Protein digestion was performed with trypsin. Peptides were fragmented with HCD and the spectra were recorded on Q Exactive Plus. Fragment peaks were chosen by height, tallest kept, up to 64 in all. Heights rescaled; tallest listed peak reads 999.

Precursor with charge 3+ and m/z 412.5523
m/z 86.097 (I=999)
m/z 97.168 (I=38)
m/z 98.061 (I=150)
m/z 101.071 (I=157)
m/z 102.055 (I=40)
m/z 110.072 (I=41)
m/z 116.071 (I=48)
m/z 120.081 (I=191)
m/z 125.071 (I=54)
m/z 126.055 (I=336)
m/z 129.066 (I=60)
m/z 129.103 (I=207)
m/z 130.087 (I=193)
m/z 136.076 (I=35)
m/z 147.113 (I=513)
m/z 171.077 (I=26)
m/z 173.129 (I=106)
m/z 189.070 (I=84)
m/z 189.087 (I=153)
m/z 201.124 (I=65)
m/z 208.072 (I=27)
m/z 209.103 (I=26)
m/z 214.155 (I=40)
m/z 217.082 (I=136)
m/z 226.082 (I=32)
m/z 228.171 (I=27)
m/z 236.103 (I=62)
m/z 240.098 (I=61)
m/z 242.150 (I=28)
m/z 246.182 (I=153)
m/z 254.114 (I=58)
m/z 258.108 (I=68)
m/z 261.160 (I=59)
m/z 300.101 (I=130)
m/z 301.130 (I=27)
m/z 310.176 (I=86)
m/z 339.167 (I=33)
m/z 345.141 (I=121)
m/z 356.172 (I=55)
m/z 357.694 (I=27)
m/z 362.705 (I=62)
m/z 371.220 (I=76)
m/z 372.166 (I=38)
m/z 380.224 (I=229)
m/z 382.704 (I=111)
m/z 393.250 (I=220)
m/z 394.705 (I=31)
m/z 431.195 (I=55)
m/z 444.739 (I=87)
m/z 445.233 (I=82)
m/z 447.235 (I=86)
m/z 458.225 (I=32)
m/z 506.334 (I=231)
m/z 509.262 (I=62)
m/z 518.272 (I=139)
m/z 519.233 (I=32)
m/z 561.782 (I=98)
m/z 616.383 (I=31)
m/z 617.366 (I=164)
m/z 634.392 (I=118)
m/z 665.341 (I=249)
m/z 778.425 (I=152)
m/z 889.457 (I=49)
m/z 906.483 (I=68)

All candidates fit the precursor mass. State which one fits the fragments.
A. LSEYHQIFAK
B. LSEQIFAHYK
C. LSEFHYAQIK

The answer is B, LSEQIFAHYK. Per candidate, the matched b and y ions number 5 for A, 10 for B and 5 for C.

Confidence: firm, 99%
What each peak is: 86.097 -> imm L/I | 101.071 -> imm Q | 102.055 -> imm E | 110.072 -> imm H | 120.081 -> imm F | 129.103 -> y1-H2O | 130.087 -> y1-NH3 | 136.076 -> imm Y | 147.113 -> y1 | 173.129 -> a2 | 189.087 -> SE-CO internal | 201.124 -> b2 | 209.103 -> AH internal | 214.155 -> QI-CO internal | 217.082 -> SE internal | 240.098 -> EQ-H2O internal | 242.150 -> QI internal | 258.108 -> EQ internal | 261.160 -> IF internal | 301.130 -> HY internal | 310.176 -> y2 | 345.141 -> SEQ internal | 356.172 -> FAH internal | 372.166 -> AHY internal | 445.233 -> y7-NH3²⁺ | 447.235 -> y3 | 458.225 -> b4 | 509.262 -> y8-H2O²⁺ | 518.272 -> y4 | 519.233 -> FAHY internal | 561.782 -> y9²⁺ | 665.341 -> y5 | 778.425 -> y6 | 889.457 -> y7-NH3 | 906.483 -> y7